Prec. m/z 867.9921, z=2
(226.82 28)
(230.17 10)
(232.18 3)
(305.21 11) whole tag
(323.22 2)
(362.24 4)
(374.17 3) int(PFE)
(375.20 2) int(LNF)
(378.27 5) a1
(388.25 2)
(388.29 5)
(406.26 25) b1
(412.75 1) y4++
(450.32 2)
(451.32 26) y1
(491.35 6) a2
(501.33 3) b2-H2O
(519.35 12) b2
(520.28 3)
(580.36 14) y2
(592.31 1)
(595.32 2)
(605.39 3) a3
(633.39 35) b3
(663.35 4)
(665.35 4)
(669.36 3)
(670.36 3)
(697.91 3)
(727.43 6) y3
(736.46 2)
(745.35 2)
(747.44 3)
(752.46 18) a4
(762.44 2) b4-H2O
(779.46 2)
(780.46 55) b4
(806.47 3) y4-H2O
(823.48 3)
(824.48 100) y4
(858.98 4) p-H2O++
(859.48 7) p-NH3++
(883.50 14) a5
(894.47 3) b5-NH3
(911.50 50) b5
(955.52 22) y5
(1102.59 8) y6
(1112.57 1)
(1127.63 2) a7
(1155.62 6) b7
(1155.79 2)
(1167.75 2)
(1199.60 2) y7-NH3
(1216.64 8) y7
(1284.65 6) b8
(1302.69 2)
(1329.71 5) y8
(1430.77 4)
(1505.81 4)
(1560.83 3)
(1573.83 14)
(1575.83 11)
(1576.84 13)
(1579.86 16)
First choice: (tmtpro)-TLNFMPFEK(tmtpro), 0.99
Modified residues: a TMTpro tag on the N-terminus and a TMTpro tag on K9; Molecular formula: C69[13C]14H129N13[15N]4O20S; Precursor mass error: +1.4 ppm; Share of listed intensity explained: 74%; Cleavages seen: 8 of 8; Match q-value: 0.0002; Protein: GTP pyrophosphokinase (Bd1570, Q6MMQ6); Species: Bdellovibrio bacteriovorus; Neutral mass: 1733.970 Da

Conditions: organism=Bdellovibrio bacteriovorus HD100. The sample: strain: HD100 and K-12 MG1655; material: cell pellet; genotype: wild type; medium: Ca/HEPES buffer. The digest was prepared with trypsin. These spectra were measured on Orbitrap Fusion Lumos.